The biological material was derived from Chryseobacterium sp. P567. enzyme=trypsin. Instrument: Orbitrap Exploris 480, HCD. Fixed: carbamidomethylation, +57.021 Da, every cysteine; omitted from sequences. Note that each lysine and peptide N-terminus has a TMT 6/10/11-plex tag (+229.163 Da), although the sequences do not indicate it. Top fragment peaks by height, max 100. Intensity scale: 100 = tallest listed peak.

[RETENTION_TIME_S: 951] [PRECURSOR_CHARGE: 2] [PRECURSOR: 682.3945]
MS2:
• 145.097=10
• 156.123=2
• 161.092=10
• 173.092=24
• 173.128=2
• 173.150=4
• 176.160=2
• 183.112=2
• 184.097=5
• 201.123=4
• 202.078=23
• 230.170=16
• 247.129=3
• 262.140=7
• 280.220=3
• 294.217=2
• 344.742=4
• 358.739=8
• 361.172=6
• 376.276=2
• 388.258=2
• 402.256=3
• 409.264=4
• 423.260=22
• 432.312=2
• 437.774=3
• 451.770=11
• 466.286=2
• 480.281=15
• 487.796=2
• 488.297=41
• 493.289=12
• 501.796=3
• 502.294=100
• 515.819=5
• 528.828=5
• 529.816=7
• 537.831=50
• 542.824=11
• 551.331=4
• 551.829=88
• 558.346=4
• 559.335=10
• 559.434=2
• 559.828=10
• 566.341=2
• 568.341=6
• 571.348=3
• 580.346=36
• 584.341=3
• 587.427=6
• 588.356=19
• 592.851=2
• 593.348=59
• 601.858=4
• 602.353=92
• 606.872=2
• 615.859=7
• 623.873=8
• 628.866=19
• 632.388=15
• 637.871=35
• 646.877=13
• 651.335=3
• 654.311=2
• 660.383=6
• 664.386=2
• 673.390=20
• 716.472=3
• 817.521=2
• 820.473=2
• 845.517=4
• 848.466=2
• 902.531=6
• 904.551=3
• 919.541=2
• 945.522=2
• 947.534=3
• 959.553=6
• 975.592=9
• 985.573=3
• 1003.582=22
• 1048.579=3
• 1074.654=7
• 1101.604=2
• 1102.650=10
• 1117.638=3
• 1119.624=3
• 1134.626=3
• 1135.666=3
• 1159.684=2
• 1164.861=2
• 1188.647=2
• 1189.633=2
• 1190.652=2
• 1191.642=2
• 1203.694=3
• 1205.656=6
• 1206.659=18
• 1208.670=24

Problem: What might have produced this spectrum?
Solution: KEEGTVTAA, near certain

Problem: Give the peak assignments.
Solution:
* 145.097 = internal TA-CO
* 161.092 = y2
* 173.092 = internal TA
* 173.128 = internal TV-CO
* 183.112 = internal TV-H2O
* 201.123 = internal TV
* 230.170 = cleaved tag
* 262.140 = y3
* 451.770 = b4^2+
* 493.289 = b5-H2O^2+
* 502.294 = b5^2+
* 542.824 = b6-H2O^2+
* 551.829 = b6^2+
* 559.434 = a1
* 587.427 = b1
* 593.348 = b7-H2O^2+
* 602.353 = b7^2+
* 628.866 = b8-H2O^2+
* 637.871 = b8^2+
* 673.390 = p-H2O^2+
* 716.472 = b2
* 817.521 = a3
* 845.517 = b3
* 902.531 = b4
* 975.592 = a5
* 985.573 = b5-H2O
* 1003.582 = b5
* 1074.654 = a6
* 1102.650 = b6
* 1203.694 = b7

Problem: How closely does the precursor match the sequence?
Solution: -1.2 ppm, based on a calculated m/z of 682.3953.

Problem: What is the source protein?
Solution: acetyl-CoA C-acetyltransferase (EG352_04215, A0AAD0YUA8, Chryseobacterium indologenes), residues 236 to 244; it is shared, with other genes numbering 4.

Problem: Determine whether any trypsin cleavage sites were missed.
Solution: Uncut after K1; total 1.

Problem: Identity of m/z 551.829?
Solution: The peak at m/z 551.829 comes from b6^2+, that is, the first 6 residues (KEEGTV), charge 2+.